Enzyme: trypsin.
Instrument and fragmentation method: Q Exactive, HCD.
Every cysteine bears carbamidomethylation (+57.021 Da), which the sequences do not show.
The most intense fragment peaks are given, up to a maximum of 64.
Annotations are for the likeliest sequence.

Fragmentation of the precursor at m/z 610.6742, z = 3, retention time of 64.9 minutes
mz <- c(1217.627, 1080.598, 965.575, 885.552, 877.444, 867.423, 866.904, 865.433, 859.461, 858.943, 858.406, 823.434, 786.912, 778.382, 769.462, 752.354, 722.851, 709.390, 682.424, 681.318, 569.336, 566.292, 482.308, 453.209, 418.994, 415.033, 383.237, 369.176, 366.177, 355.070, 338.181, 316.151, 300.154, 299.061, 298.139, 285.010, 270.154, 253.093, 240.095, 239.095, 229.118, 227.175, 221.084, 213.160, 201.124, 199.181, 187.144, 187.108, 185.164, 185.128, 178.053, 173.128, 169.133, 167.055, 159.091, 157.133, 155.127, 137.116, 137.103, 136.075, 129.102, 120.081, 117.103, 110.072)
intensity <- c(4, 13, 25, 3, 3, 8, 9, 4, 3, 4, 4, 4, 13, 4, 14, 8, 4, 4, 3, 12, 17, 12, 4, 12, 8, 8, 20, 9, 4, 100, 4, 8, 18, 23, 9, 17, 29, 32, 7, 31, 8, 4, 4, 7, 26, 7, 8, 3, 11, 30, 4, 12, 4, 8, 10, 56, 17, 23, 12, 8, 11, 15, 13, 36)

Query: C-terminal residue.
Lysine, K.

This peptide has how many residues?
Residue count: 17.

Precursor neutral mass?
1829.001 Da, found by subtracting 1.00728 from the m/z and multiplying the difference by 3.

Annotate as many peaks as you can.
[(155.127, "y1"), (270.154, "y2"), (383.237, "y3"), (482.308, "y4"), (569.336, "y5"), (682.424, "y6"), (769.462, "y7"), (965.575, "y9"), (1080.598, "y10"), (709.390, "y13^2"), (823.434, "y15^2"), (185.128, "b2"), (300.154, "b3"), (865.433, "b8"), (137.116, "y1-18"), (157.133, "a2"), (298.139, "internal DIS-18"), (316.151, "internal DIS"), (338.181, "internal SLH"), (366.177, "internal LHD"), (453.209, "internal SLHD"), (110.072, "Imm-H")]

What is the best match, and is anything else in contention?
LADISLHDPVSISVLDK[Label:13C(6)15N(2)], 99%

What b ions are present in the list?
b2, b3 and b8.

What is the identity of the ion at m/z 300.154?
Ion b3 is the peak at m/z 300.154: the first 3 residues (LAD), charge 1+.

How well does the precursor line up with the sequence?
The computed m/z is 610.6748; the error is therefore -1.0 ppm.